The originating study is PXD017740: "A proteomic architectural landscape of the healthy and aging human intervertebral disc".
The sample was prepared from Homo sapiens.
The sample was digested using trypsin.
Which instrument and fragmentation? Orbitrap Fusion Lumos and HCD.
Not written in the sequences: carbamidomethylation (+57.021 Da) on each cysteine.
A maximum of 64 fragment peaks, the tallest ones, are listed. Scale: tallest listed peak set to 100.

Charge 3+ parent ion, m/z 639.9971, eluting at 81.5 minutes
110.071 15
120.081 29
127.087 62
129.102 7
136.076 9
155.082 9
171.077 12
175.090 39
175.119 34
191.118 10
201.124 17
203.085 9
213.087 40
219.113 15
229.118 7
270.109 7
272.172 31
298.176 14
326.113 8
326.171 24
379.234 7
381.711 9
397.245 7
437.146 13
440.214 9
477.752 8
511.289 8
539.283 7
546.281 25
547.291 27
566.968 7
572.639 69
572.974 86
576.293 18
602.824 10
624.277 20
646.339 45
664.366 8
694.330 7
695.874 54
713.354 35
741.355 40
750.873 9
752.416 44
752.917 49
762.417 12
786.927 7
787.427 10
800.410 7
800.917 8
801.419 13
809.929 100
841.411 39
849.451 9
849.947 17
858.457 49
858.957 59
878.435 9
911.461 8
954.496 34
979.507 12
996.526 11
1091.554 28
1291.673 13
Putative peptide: AMPN[Deamidated]LVSLHLQHCQIR
Assignment confidence: 0.98
Modified residues: deamidation on N4
Chemical formula: C82H136N26O23S2
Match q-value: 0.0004
Protein: Chondroadherin (CHAD, O15335)
Residues: 73-88
Protein's organism: Homo sapiens
Residues whose order the peaks leave open: A1-M2, C13-I15
Identified fragments: 110.07 = immonium H, 175.09 = a2, 175.12 = y1, 201.12 = int(SL), 203.09 = b2, 213.09 = int(PN[Deamidated]), 229.12 = int(N[Deamidated]L), 326.17 = int(PN[Deamidated]L), 477.75 = y7^2, 546.28 = y8^2, 572.64 = y14^3, 572.97 = y14^3 M+1, 576.29 = y4, 602.82 = y9^2, 646.34 = y10^2, 695.87 = y11^2, 713.35 = y5, 752.42 = y12^2, 752.92 = y12^2 M+1, 800.92 = y13-H2O^2, 801.42 = y13-NH3^2, 809.93 = y13^2, 841.41 = y6, 849.45 = y14-H2O^2, 849.95 = y14-NH3^2, 858.46 = y14^2, 858.96 = y14^2 M+1, 954.50 = y7, 1091.55 = y8, 1291.67 = y10